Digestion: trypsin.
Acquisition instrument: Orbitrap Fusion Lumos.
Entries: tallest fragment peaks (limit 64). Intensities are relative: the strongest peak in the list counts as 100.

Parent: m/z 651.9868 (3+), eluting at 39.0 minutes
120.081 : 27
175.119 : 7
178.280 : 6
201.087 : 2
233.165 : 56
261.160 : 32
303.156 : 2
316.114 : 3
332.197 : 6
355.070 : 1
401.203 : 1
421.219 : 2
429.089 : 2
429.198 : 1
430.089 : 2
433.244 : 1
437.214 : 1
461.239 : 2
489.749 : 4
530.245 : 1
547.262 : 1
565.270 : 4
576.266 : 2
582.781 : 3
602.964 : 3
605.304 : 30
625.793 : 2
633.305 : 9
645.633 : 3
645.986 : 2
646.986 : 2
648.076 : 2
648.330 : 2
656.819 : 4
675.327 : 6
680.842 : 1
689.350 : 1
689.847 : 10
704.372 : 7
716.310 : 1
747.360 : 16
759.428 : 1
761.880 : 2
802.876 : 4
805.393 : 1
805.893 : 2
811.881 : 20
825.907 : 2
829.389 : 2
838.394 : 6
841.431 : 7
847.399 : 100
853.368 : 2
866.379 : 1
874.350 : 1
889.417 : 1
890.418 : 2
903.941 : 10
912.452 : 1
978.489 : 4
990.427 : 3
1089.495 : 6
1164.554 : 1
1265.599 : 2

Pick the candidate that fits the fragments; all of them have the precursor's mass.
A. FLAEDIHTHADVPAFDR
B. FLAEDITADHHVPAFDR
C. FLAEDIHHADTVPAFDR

B
In terms of matched b and y ions, the counts are 20 for A, 27 for B and 20 for C.

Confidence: 0.99
Annotation: 175.119 y1, 437.214 y3, 605.304 y5, 303.156 y5^2, 704.372 y6, 841.431 y7, 421.219 y7^2, 978.489 y8, 489.749 y8^2, 547.262 y9^2, 1164.554 y10, 582.781 y10^2, 1265.599 y11, 633.305 y11^2, 689.847 y12^2, 747.360 y13^2, 811.881 y14^2, 847.399 y15^2, 565.270 y15^3, 903.941 y16^2, 602.964 y16^3, 261.160 b2, 332.197 b3, 461.239 b4, 576.266 b5, 689.350 b6, 625.793 b11^2, 675.327 b12^2, 890.418 b16^2, 680.842 y12-H2O^2, 802.876 y14-H2O^2, 838.394 y15-H2O^2, 233.165 a2, 433.244 a4, 645.986 parent-H2O^3, 201.087 int(AE), 316.114 int(AED), 401.203 int(DITA), 429.198 int(LAED), 120.081 Imm-F